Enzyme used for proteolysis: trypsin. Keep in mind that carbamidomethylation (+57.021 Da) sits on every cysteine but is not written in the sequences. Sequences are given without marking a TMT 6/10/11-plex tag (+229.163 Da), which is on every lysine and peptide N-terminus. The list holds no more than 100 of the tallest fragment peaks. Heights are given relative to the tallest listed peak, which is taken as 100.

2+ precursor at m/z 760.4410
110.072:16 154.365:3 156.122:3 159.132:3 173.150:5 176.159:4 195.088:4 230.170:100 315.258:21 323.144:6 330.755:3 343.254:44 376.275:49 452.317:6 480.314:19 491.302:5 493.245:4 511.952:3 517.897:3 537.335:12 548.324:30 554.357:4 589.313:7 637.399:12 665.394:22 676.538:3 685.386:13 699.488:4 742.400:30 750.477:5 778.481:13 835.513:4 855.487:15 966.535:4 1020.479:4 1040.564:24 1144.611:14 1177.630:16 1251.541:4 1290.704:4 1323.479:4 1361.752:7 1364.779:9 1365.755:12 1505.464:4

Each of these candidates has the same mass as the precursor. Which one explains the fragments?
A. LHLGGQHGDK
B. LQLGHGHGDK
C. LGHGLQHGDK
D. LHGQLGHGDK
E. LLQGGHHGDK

Answer: D
A count of matched b and y ions gives 11 for A, 11 for B, 10 for C, 16 for D and 9 for E.

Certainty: 0.99
Identified fragments:
imm. H 110.072
internal-HG 195.088
tag ion 230.170
a1+ 315.258
internal-HGQ 323.144
b1+ 343.254
y1+ 376.275
a2+ 452.317
b2+ 480.314
y2+ 491.302
b3+ 537.335
y3+ 548.324
y9++ 589.313
a4+ 637.399
b4+ 665.394
y4+ 685.386
y5+ 742.400
b5+ 778.481
b6+ 835.513
y6+ 855.487
y7-NH3+ 966.535
y8+ 1040.564
b9+ 1144.611
y9+ 1177.630